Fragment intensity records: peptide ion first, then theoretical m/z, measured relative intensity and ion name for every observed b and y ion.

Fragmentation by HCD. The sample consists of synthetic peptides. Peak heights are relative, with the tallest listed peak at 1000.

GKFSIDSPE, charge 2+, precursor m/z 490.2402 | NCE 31
mz 148.060 i 20 id y1
mz 186.124 i 110 id b2
mz 245.113 i 1000 id y2
mz 332.145 i 100 id y3
mz 333.192 i 40 id b3
mz 420.224 i 80 id b4
mz 533.308 i 60 id b5
mz 648.335 i 60 id b6
mz 735.367 i 120 id b7

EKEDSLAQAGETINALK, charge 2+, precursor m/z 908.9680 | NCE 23
mz 147.113 i 130 id y1
mz 260.197 i 200 id y2
mz 331.234 i 100 id y3
mz 387.187 i 90 id b3
mz 445.277 i 320 id y4
mz 502.214 i 340 id b4
mz 558.361 i 60 id y5
mz 589.246 i 90 id b5
mz 659.409 i 270 id y6
mz 702.330 i 300 id b6
mz 773.368 i 380 id b7
mz 779.373 i 230 id b15(2+)
mz 780.399 i 70 id y15(2+)
mz 788.451 i 90 id y7
mz 835.915 i 290 id b16(2+)
mz 844.447 i 350 id y16(2+)
mz 845.473 i 820 id y8
mz 901.426 i 620 id b8
mz 916.510 i 1000 id y9
mz 972.463 i 570 id b9
mz 1044.568 i 730 id y10
mz 1115.605 i 900 id y11
mz 1158.527 i 80 id b11
mz 1228.690 i 110 id y12
mz 1315.722 i 310 id y13
mz 1430.749 i 110 id y14
mz 1559.791 i 100 id y15

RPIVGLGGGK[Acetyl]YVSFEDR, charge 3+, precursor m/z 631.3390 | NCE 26
mz 175.119 i 80 id y1
mz 290.146 i 60 id y2
mz 376.682 i 20 id y6(2+)
mz 419.188 i 70 id y3
mz 458.214 i 20 id y7(2+)
mz 466.314 i 40 id b4
mz 489.298 i 300 id b10(2+)
mz 523.335 i 40 id b5
mz 543.267 i 50 id y8(2+)
mz 566.257 i 190 id y4
mz 570.830 i 290 id b11(2+)
mz 620.364 i 80 id b12(2+)
mz 636.419 i 90 id b6
mz 653.289 i 1000 id y5
mz 663.880 i 20 id b13(2+)
mz 685.341 i 10 id y12(2+)
mz 693.441 i 60 id b7
mz 750.462 i 50 id b8
mz 752.357 i 590 id y6
mz 807.484 i 100 id b9
mz 915.421 i 600 id y7
mz 977.589 i 450 id b10
mz 1085.526 i 20 id y8
mz 1140.652 i 230 id b11

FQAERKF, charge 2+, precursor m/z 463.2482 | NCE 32
mz 166.086 i 40 id y1
mz 276.134 i 140 id b2
mz 294.181 i 50 id y2
mz 380.709 i 150 id b6(2+)
mz 389.714 i 60 id y6(2+)
mz 450.282 i 80 id y3
mz 579.325 i 120 id y4
mz 650.362 i 1000 id y5
mz 760.410 i 30 id b6
mz 778.421 i 220 id y6

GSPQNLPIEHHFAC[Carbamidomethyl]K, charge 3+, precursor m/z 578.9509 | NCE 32
mz 145.061 i 111 id b2
mz 147.113 i 278 id y1
mz 307.143 i 250 id y2
mz 331.658 i 167 id y5(2+)
mz 378.181 i 139 id y3
mz 400.187 i 194 id y6(2+)
mz 521.250 i 28 id y8(2+)
mz 525.249 i 528 id y4
mz 569.777 i 1000 id y9(2+)
mz 626.319 i 250 id y10(2+)
mz 662.308 i 250 id y5
mz 683.340 i 361 id y11(2+)
mz 747.370 i 167 id y12(2+)
mz 795.896 i 194 id y13(2+)
mz 799.367 i 139 id y6
mz 928.409 i 139 id y7
mz 1041.493 i 56 id y8
mz 1138.546 i 361 id y9

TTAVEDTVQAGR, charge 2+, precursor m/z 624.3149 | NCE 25
mz 175.119 i 20 id y1
mz 203.103 i 280 id b2
mz 232.140 i 80 id y2
mz 274.140 i 370 id b3
mz 303.178 i 140 id y3
mz 373.208 i 240 id b4
mz 431.236 i 200 id y4
mz 438.215 i 30 id y8(2+)
mz 487.749 i 50 id y9(2+)
mz 502.251 i 70 id b5
mz 523.267 i 110 id y10(2+)
mz 530.305 i 130 id y5
mz 573.791 i 40 id y11(2+)
mz 617.278 i 40 id b6
mz 631.352 i 180 id y6
mz 718.325 i 40 id b7
mz 746.379 i 450 id y7
mz 817.394 i 20 id b8
mz 875.422 i 1000 id y8
mz 945.452 i 20 id b9
mz 974.490 i 390 id y9
mz 1016.490 i 10 id b10
mz 1045.527 i 460 id y10